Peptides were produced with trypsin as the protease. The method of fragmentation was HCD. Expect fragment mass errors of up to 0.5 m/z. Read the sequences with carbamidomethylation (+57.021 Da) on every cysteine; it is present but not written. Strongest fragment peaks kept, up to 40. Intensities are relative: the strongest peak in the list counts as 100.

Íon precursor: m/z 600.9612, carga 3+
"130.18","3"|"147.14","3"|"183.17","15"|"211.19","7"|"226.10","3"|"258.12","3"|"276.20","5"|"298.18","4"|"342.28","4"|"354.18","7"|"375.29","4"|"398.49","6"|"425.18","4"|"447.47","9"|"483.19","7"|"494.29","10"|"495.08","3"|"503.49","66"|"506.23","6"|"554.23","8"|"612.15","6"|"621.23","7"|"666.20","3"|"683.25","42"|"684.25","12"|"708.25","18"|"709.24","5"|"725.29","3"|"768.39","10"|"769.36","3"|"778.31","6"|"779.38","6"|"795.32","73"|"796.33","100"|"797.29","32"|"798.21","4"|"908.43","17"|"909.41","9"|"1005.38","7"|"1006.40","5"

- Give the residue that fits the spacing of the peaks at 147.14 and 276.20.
  The interval measures 129.06 and matches glutamate (E), residue mass 129.04.

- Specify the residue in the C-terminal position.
  K, lysine.

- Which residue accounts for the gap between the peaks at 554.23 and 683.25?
  Here the gap is 129.02, a match for glutamate (E) with its residue mass of 129.04.

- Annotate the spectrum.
  y1 = 147.14 | y2 = 276.20 | y3 = 375.29 | y4 = 506.23 | y5 = 621.23 | y6 = 708.25 | y7 = 795.32 | y8 = 908.43 | y9 = 1005.38 | y9++ = 503.49 | b4 = 425.18 | b5 = 554.23 | b6 = 683.25 | b7 = 796.33 | b8++ = 447.47 | y2-H2O = 258.12 | y9-H2O++ = 494.29 | b6-NH3 = 666.20 | a7 = 768.39 | b6 isotope = 684.25 | y6 isotope = 709.24 | b7 isotope = 797.29 | y8 isotope = 909.41

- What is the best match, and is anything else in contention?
  APQQEELPLSSDMVEK
Confidence: 99%

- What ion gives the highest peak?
  The peak at m/z 796.33 belongs to b7, i.e. the first 7 residues (APQQEEL), charge 1+.

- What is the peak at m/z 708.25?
  m/z 708.25 is assigned as y6, that is, the last 6 residues (SDMVEK), charge 1+.

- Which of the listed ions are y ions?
  y1, y2, y3, y4, y5, y6, y7, y8 and y9.

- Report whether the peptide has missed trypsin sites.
  Missed cleavages: none.